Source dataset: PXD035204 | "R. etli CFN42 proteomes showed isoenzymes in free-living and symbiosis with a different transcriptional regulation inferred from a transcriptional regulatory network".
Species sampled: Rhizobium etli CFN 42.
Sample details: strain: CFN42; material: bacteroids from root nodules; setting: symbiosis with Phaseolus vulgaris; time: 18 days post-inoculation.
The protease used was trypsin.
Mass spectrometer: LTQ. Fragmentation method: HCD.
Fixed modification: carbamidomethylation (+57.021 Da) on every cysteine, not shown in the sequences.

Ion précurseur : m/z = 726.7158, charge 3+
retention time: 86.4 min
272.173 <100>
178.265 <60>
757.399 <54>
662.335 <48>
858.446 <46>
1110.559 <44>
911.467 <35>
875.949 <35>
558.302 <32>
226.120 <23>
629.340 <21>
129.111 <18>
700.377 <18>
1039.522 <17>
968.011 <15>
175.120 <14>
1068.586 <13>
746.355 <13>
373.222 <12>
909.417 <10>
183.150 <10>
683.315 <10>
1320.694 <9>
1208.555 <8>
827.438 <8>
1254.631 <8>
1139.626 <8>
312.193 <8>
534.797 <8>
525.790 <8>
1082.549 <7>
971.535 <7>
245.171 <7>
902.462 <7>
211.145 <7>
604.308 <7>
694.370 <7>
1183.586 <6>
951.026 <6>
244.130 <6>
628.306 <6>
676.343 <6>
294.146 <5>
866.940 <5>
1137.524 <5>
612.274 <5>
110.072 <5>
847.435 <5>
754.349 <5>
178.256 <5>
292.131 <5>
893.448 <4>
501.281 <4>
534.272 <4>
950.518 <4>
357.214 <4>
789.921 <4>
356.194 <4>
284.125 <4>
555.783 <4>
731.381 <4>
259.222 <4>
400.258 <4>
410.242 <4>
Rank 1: GSVLAGDRAPDAPLTGAAGQPTR (confidence 99%)
Error: +3.1 ppm; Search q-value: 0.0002; Source protein: Probable monooxygenase protein (RHE_CH02034, Q2K8L8); Protein positions: 387-409; Taxon: Rhizobium etli; Order not fixed by the main ion series: G1-V3, R8-A9, P10-D11, P21-T22
Fragment annotation:
ion	m/z
y1	175.120
y3	373.222
y4	501.281
y5	558.302
y6	629.340
y7	700.377
y8	757.399
y9	858.446
y10	971.535
y11	1068.586
y11++	534.797
y12	1139.626
y16++	789.921
y17++	847.435
y18++	875.949
y19++	911.467
y20++	968.011
b3	244.130
b4	357.214
b9	827.438
b11	1039.522
b12	1110.559
b12++	555.783
b13++	604.308
b14	1320.694
y3-NH3	356.194
y11-H2O++	525.790
y18-H2O++	866.940
y19-H2O++	902.462
b3-H2O	226.120
b5-H2O	410.242
b16-NH3++	731.381
int PL-CO	183.150
int PL	211.145
int APD	284.125
int PLT	312.193